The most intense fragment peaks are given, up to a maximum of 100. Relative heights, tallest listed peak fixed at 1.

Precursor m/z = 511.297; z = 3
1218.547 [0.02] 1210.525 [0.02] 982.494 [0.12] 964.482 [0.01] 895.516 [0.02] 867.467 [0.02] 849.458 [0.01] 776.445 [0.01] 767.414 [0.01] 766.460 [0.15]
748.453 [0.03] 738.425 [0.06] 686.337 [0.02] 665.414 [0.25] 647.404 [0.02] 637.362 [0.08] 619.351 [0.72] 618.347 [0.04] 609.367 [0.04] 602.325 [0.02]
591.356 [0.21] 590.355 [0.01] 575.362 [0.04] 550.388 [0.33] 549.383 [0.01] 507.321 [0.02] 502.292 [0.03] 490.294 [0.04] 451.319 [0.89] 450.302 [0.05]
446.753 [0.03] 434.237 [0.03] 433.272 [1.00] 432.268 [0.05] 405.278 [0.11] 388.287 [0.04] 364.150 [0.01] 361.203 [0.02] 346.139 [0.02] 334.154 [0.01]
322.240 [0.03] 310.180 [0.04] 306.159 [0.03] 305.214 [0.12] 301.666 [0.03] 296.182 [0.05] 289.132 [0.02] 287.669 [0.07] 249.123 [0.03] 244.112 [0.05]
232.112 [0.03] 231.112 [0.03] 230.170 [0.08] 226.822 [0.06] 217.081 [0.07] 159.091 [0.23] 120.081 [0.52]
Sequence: (+304.21)-QWFTDVK(+304.21), probability 0.99
Mods: a TMTpro tag on the N-terminus and a TMTpro tag on K7; Intensity explained: 82%; Bond coverage: 6 of 6; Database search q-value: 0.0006
Annotated peaks: 120.081 = F immonium; 159.091 = W immonium; 217.081 = internal-TD; 231.112 = internal-FT-18; 249.123 = internal-FT; 305.214 = tag ion; 306.159 = internal-WF-28; 334.154 = internal-WF; 346.139 = internal-FTD-18; 364.150 = internal-FTD; 405.278 = a1; 433.272 = b1; 451.319 = y1; 550.388 = y2; 591.356 = a2; 602.325 = b2-17; 619.351 = b2; 647.404 = y3-18; 665.414 = y3; 738.425 = a3; 748.453 = y4-18; 766.460 = y4; 849.458 = b4-18; 867.467 = b4; 895.516 = y5-18; 964.482 = b5-18; 982.494 = b5

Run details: enzyme=trypsin. The data come from Orbitrap Fusion Lumos.